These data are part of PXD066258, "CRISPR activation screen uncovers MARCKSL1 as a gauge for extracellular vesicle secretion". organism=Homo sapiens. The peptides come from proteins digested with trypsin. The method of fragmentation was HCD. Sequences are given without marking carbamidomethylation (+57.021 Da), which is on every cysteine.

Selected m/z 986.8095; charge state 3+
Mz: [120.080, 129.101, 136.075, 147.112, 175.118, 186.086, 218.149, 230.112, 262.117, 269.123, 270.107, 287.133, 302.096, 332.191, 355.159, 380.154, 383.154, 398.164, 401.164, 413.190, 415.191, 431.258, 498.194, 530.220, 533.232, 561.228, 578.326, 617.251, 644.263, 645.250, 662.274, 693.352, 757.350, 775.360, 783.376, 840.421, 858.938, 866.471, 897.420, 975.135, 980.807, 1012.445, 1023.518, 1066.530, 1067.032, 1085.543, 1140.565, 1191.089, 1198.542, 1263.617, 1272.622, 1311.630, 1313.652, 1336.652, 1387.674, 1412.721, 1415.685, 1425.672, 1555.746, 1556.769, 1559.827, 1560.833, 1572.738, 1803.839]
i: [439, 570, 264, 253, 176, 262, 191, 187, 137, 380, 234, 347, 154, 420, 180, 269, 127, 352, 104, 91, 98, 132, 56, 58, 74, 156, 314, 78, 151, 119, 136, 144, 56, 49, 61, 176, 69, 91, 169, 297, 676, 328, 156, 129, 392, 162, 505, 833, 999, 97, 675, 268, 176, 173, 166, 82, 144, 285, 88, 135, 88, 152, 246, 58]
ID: QGTQYTFSSIER(cit)EEYGKLFDFVNAK (65%); alternatively another sequence or form (35%)
Matched peaks: 120.08 immonium F; 129.10 y1-H2O; 136.08 immonium Y; 147.11 y1; 186.09 b2; 218.15 y2; 230.11 int(TQ); 269.12 b3-H2O; 270.11 b3-NH3; 287.13 b3; 332.19 y3; 398.16 b4-NH3; 415.19 b4; 431.26 y4; 561.23 b5-NH3; 578.33 y5; 662.27 b6-NH3; 693.35 y6; 840.42 y7; 980.81 prec-H2O^3; 1067.03 y18^2; 1140.57 y19^2; 1191.09 y20^2; 1263.62 y21-H2O^2; 1272.62 y21^2; 1336.65 y22^2; 1412.72 y12-H2O; 1415.69 y24^2